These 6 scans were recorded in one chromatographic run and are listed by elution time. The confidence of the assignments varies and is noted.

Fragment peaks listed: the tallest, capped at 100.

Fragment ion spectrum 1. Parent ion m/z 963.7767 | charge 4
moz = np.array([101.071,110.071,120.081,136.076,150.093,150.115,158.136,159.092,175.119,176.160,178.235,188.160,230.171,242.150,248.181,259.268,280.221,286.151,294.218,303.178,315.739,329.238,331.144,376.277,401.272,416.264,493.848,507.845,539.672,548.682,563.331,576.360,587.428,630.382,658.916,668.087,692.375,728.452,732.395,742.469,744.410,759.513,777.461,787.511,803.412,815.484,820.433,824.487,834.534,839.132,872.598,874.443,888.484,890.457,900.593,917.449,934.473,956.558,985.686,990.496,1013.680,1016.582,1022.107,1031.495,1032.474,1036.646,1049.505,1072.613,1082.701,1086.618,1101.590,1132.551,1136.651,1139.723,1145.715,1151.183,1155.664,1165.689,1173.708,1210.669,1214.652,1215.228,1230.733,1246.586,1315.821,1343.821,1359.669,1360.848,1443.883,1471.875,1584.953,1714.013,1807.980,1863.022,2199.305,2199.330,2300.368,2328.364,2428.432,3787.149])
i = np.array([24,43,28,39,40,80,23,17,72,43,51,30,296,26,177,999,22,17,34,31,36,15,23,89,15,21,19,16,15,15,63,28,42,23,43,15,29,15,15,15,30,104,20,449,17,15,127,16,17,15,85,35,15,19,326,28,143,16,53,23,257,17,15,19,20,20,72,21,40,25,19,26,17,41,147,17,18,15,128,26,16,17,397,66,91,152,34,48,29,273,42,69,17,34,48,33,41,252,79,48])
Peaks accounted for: b3 = 787.511; b7 = 1230.733; b4 = 900.593; tag ion = 230.171; b9 = 1471.875; b5 = 1013.680; b14 = 2328.364; b8 = 1343.821; a6 = 1145.715; y7 = 934.473; b6 = 1173.708; y6 = 820.433; a3 = 759.513; a8 = 1315.821; a4 = 872.598; y1 = 175.119; y8 = 1049.505; y10-CH4SO = 1246.586; y4 = 563.331; a5 = 985.686; b13 = 2199.305; b10 = 1584.953; b1 = 587.428; a14 = 2300.368; b1^2 = 294.218; y11-CH4SO = 1359.669; y2 = 303.178; int. QK(+229.16)EE = 744.410; y5 = 692.375; a9 = 1443.883; y7-NH3 = 917.449; immonium F = 120.081; int. IQ = 242.150; immonium Q = 101.071; int. LC(+57.02)G = 331.144; y3 = 416.264; y8-NH3 = 1032.474; y8-H2O = 1031.495; y6-NH3 = 803.412; y2-NH3 = 286.151; int. LQK(+229.16)E = 728.452
Assignment: (+229.16)-K(+229.16)AELLC(+57.02)GIQLQK(+229.16)EEVLNM(+15.99)N(+0.98)NQEFLQR via the M+2 peak, probability 90%
Chemical formula: C159[13C]12H284N41[15N]3O51S2
Share of listed intensity explained: 60%
Bonds covered: 19 of 25
Order not shown by the fragments: A2-E3, Q11-E13, V15-M18

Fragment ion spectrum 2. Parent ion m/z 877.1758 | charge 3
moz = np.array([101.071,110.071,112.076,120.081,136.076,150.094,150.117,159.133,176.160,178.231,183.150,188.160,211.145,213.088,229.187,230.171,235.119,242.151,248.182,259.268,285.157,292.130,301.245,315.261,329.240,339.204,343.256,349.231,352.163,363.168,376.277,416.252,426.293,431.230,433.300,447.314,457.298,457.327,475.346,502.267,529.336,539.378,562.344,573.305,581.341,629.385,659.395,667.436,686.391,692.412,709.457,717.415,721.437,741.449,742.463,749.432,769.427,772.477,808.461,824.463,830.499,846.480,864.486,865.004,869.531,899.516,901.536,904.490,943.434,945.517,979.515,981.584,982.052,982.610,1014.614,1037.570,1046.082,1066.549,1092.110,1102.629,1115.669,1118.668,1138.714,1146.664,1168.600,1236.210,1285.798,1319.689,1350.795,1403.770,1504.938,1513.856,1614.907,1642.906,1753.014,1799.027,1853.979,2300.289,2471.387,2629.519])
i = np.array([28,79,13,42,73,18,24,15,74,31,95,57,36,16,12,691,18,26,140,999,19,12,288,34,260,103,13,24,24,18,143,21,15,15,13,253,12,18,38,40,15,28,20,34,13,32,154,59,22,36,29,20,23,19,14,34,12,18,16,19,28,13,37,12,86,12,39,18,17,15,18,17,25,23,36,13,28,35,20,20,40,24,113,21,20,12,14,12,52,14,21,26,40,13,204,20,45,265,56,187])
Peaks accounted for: tag ion = 230.171; a1 = 301.245; y18 = 2300.289; b1 = 329.240; y2 = 447.314; y4 = 659.395; y1 = 376.277; y8 = 1138.714; int. PIQ = 339.204; y6 = 869.531; immonium Y = 136.076; b4 = 667.436; y10 = 1350.795; int. PIQY = 502.267; y12 = 1614.907; b8 = 1115.669; b6 = 901.536; int. PDRLPL = 692.412; b7 = 1014.614; int. PIQYA = 573.305; b5 = 830.499; b3 = 539.378; immonium Q = 101.071; y11 = 1513.856; y7 = 982.610; int. PIQYAL = 686.391; y14 = 1799.027; y3 = 562.344; y5 = 772.477; int. QYA = 363.168; b2 = 426.293
Assignment: (+229.16)-VPIQYALTYPDRLPLPDAK(+229.16) via the M+1 peak, probability 99%
Chemical formula: C118[13C]8H200N26[15N]2O32
Share of listed intensity explained: 49%
Bonds covered: 17 of 18
Order not shown by the fragments: P10-D11

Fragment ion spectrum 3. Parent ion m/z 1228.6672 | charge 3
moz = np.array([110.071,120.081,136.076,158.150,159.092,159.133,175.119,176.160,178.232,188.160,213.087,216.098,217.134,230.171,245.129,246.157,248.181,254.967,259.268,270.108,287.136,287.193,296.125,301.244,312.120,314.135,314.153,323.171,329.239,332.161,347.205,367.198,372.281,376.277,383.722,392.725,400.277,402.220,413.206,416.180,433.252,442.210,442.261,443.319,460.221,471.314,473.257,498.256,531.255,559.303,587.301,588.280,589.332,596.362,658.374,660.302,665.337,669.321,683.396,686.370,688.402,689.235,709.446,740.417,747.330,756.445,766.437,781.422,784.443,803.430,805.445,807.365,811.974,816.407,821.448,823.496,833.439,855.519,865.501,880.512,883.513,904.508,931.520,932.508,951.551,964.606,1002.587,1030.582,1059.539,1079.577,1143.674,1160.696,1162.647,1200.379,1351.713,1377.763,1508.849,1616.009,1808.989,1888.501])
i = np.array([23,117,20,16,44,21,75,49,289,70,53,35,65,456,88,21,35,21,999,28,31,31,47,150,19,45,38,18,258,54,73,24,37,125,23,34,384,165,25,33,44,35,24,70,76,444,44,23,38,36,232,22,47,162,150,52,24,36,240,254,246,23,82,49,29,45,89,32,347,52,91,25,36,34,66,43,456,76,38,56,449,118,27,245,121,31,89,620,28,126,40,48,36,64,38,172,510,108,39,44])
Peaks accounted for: b8 = 1030.582; y11 = 1508.849; tag ion = 230.171; b7 = 883.513; b3 = 471.314; b2 = 400.277; b6 = 784.443; b1 = 329.239; y6 = 688.402; b5 = 683.396; y7^2 = 402.220; a1 = 301.244; y13^2 = 904.508; immonium F = 120.081; a8 = 1002.587; b6-H2O = 766.437; int. FP = 245.129; int. PFSQ = 460.221; a7 = 855.519; y1 = 175.119; y3 = 347.205; a3 = 443.319; int. PNHK(+229.16)D = 821.448; int. FP-CO = 217.134; int. PFS = 332.161; int. PD = 213.087; y7 = 803.430; int. PFSQAE = 660.302; y8 = 1160.696; y5 = 589.332; int. PDT-H2O = 296.125; int. PDT = 314.135; a6 = 756.445; immonium W = 159.092; b7-H2O = 865.501; int. PFSQA = 531.255; int. PFS-H2O = 314.153; a2 = 372.281; int. SQ = 216.098; int. SQAE = 416.180; int. SQA = 287.136; int. PDTV = 413.206; immonium H = 110.071; y2 = 246.157
Assignment: (+229.16)-VAAPDTVFPFSQAESVWLPNHK(+229.16)DVLETAR via the M+1 peak, probability 95%
Chemical formula: C163[13C]8H262N40[15N]2O48
Share of listed intensity explained: 55%
Bonds covered: 16 of 28
Order not shown by the fragments: P4-D5, P9-V16, W17-L18, P19-H21, L25-E26

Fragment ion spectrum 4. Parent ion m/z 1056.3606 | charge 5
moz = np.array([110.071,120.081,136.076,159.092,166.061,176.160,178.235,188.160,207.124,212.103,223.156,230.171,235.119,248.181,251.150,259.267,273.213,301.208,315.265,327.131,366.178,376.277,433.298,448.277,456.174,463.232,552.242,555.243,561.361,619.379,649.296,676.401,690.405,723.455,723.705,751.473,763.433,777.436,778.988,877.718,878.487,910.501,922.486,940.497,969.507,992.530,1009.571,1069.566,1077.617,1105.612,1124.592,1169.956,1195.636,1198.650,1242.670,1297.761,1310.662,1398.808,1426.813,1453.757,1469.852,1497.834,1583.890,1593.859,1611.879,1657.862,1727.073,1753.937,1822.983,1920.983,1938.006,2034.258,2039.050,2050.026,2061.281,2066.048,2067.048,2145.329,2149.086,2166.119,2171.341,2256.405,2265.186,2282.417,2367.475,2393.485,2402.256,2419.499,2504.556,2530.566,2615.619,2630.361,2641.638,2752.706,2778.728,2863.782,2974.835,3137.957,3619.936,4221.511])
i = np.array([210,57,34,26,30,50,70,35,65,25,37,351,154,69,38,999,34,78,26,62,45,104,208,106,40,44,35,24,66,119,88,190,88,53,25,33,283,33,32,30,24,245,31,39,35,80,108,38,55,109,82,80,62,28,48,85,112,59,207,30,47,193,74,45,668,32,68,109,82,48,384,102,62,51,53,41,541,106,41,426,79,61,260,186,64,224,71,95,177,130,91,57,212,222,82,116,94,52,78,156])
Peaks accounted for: b10 = 1611.879; b14 = 2067.048; b15 = 2166.119; b13 = 1938.006; tag ion = 230.171; y5 = 763.433; b16 = 2265.186; y6 = 910.501; immonium H = 110.071; y2 = 433.298; b8 = 1426.813; b9 = 1497.834; y4 = 676.401; int. PH = 235.119; y3 = 619.379; y10 = 1310.662; b24^2 = 1753.937; y7 = 1009.571; b2 = 448.277; y1 = 376.277; b4 = 690.405; int. PHIDAD = 649.296; b7 = 1297.761; y8 = 1124.592; b12 = 1822.983; b25 = 3619.936; b1 = 301.208; a10 = 1583.890; b17 = 2402.256; b3 = 561.361; int. PH-CO = 207.124; y9 = 1195.636; a14 = 2039.050; int. PND = 327.131; a8 = 1398.808; b19 = 2630.361; immonium F = 120.081; b14-NH3 = 2050.026; b13-NH3 = 1920.983; a9 = 1469.852; int. HID = 366.178; b10-H2O = 1593.859; int. PHID = 463.232; b15-NH3 = 2149.086; int. PNDE = 456.174; b6 = 940.497; int. HI = 251.150; int. HI-CO = 223.156; b13^2 = 969.507; immonium Y = 136.076; a1 = 273.213; b5 = 777.436; y13 = 1657.862; b6-H2O = 922.486; b21^2 = 1453.757; immonium W = 159.092; int. NP = 212.103; int. PNDEV = 555.243
Assignment: (+229.16)-AFIESYK(+229.16)EANPNDEVVHIDLYK(+229.16)ENIPHIDADVFSGWGK(+229.16) via the M+1 peak, probability 98%
Chemical formula: C231[13C]16H371N53[15N]4O70
Share of listed intensity explained: 62%
Bonds covered: 30 of 37
Order not shown by the fragments: P11-N12, I18-D19, L20-Y21, K22-N24, P26-I28

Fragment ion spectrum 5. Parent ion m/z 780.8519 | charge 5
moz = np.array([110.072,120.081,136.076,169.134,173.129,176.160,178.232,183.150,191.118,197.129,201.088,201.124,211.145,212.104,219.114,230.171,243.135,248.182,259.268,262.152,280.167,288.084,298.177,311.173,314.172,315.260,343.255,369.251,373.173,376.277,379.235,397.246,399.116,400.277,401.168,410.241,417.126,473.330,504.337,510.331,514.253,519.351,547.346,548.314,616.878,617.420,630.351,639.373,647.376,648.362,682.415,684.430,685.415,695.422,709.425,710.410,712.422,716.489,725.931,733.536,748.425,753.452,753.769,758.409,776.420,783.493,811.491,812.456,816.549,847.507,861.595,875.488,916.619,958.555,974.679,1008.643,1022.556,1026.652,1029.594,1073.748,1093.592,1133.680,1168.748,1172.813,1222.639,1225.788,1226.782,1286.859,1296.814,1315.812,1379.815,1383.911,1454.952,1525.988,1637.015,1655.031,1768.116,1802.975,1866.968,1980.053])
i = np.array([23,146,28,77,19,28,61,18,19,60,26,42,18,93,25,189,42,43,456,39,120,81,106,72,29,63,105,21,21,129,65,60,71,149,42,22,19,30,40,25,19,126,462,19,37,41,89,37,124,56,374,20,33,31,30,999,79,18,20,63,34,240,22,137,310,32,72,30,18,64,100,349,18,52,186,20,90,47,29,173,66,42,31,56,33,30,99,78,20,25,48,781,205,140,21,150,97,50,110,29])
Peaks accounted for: y8 = 1383.911; b6 = 875.488; b5 = 776.420; y9 = 1454.952; tag ion = 230.171; y4 = 974.679; y5 = 1073.748; y11 = 1655.031; b2 = 400.277; immonium F = 120.081; y10 = 1525.988; b5-H2O = 758.409; y1 = 376.277; int. PVT-H2O = 280.167; int. PVT = 298.177; b1 = 343.255; y3 = 861.595; y12 = 1768.116; b7 = 1022.556; b4-H2O = 630.351; int. N(+0.98)GD = 288.084; b5-CH4SO = 712.422; y7 = 1286.859; int. PNV = 311.173; b6-CH4SO = 811.491; b8 = 1093.592; a1 = 315.260; y2 = 733.536; int. PVTV = 397.246; y6 = 1172.813; b4 = 648.362; b7-CH4SO = 958.555; int. N(+0.98)GDL = 401.168; int. PVTVIE = 639.373; a5 = 748.425; b9 = 1222.639; int. IEA = 314.172; b8-CH4SO = 1029.594; int. PVTVI = 510.331; int. PNVV = 410.241; y11-H2O = 1637.015; int. EN(+0.98)GD = 417.126
Assignment: (+229.16)-IGM(+15.99)TQVFAEN(+0.98)GDLIPVTVIEAAPNVVLQK(+229.16)K(+229.16) via the M+1 peak, probability 60%; alternatively (+229.16)-IGM(+15.99)TQVFAENGDLIPVTVIEAAPNVVLQK(+229.16)K(+229.16) via the M+2 peak, probability 30%
The 1 Da shift has two readings: isotope or deamidation.

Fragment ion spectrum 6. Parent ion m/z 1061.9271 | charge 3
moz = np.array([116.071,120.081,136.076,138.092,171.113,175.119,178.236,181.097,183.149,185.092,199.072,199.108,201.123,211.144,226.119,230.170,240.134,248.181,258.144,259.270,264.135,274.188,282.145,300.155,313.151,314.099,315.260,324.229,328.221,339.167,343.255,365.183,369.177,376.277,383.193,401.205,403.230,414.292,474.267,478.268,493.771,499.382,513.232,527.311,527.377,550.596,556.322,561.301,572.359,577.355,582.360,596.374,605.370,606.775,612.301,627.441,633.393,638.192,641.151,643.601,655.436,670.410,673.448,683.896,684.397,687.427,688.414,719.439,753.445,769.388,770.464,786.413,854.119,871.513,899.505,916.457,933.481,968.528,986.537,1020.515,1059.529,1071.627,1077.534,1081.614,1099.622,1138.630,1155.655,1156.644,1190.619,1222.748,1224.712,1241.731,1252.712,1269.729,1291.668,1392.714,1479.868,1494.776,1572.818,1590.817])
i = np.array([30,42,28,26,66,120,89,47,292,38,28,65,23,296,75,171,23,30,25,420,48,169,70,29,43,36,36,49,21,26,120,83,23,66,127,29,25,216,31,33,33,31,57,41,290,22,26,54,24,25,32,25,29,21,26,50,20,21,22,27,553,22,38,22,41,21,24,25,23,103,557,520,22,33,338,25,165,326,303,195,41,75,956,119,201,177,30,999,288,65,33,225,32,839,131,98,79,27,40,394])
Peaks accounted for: b9 = 1156.644; y10 = 1077.534; b10 = 1269.729; b5 = 770.464; b4 = 655.436; y7 = 786.413; y15 = 1590.817; b6 = 899.505; b7-H2O = 968.528; b7 = 986.537; int. LP = 211.144; int. LP-CO = 183.149; b3 = 527.377; y11 = 1190.619; a10 = 1241.731; b2 = 414.292; b8 = 1099.622; y9 = 1020.515; b9-H2O = 1138.630; tag ion = 230.170; y2 = 274.188; y8 = 933.481; y12 = 1291.668; b1 = 343.255; y1 = 175.119; b8-H2O = 1081.614; y7-NH3 = 769.388; y13 = 1392.714; b12 = 1479.868; a8 = 1071.627; int. PQ = 226.119; int. PTT-H2O = 282.145; int. LG = 171.113; int. PT = 199.108; int. PQSAE = 513.232; y5 = 561.301; a4 = 627.441; int. LPL = 324.229; int. PT-H2O = 181.097; int. PQS = 313.151; immonium F = 120.081; y10-H2O = 1059.529; y15-H2O = 1572.818; a1 = 315.260; a6 = 871.513; b10-NH3 = 1252.712; y4 = 474.267; a3 = 499.382; int. PTTT = 401.205; int. PTT = 300.155; int. PQSAEV = 612.301; y3 = 403.230; y8-NH3 = 916.457; int. SLG = 258.144; int. SL = 201.123; int. SLG-H2O = 240.134
Assignment: (+229.16)-LALQN(+0.98)ESLGLPLLPTTTIGSFPQSAEVR via the M+1 peak, probability 90%
Chemical formula: C140[13C]4H237N34[15N]O45
Share of listed intensity explained: 84%
Bonds covered: 24 of 27
Order not shown by the fragments: P11-L12, P14-T15, P22-Q23

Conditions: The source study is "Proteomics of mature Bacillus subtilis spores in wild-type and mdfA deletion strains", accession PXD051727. Sample origin: Bacillus subtilis PY79. Conditions of this sample: strain: PY79; material: mature spores; extract: high pH reversed-phase peptide fraction; fraction: 6. The digestion used trypsin. Recorded on Orbitrap Fusion.